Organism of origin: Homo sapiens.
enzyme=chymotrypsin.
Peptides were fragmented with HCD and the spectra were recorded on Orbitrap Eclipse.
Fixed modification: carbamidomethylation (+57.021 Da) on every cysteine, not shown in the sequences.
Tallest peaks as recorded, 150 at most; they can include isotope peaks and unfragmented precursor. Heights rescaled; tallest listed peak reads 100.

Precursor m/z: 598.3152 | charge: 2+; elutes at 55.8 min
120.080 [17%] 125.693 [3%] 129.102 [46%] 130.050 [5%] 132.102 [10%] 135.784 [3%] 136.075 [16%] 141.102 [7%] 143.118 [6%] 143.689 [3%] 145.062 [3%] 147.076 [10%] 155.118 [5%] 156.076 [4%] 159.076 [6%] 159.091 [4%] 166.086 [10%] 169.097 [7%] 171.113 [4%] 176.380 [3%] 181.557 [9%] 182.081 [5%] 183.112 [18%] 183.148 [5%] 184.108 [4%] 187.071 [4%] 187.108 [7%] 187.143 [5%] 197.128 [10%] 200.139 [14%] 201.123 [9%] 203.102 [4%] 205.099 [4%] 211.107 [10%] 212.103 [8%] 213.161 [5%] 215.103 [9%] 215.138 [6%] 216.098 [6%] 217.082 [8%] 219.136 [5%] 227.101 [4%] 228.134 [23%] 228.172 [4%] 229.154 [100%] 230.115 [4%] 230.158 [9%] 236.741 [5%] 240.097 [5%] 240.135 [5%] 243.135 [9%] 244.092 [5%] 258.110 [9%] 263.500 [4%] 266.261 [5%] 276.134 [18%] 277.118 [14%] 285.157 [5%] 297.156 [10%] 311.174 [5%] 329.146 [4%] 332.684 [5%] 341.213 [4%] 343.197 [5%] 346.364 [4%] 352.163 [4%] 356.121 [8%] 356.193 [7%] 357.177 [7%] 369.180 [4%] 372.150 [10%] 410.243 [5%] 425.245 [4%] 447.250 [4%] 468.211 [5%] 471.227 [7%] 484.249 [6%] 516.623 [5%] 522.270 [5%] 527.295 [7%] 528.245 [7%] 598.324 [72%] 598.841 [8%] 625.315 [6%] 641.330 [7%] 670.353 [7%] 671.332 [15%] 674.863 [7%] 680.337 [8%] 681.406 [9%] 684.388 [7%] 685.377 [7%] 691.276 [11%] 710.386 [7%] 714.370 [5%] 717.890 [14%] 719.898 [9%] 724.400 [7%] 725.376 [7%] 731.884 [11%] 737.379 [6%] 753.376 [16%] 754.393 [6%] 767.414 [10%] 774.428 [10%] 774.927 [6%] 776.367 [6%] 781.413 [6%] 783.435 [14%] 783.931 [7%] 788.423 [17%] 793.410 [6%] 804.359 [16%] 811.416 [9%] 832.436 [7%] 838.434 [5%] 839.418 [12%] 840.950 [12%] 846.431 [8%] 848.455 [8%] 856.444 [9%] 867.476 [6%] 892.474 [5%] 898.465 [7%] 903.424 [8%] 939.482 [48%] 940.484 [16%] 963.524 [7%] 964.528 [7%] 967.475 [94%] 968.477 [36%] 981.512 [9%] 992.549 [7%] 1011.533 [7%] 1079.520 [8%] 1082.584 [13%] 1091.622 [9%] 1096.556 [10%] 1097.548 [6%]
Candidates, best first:
  VDNWRPAQPL - near certain, 99%
Modifications: none
Chemical formula: C54H82N16O15
Error: +1.1 ppm
Matched intensity: 30%
Cleavages seen: 8 of 9
Order taken from the database: P6-A7
Peak identities: y1 (132.10); imm(W) (159.09); a2 (187.11); b2 (215.10); y2 (229.15); y2 iso1 (230.16); int(PAQ) (297.16); b3 (329.15); y4-H2O (410.24); b5 (671.33); y6 (681.41); a7 (811.42); b7 (839.42); y7 (867.48); a8 (939.48); a8 iso1 (940.48); b8 (967.48); b8 iso1 (968.48); y9-NH3 (1079.52); y9 (1096.56)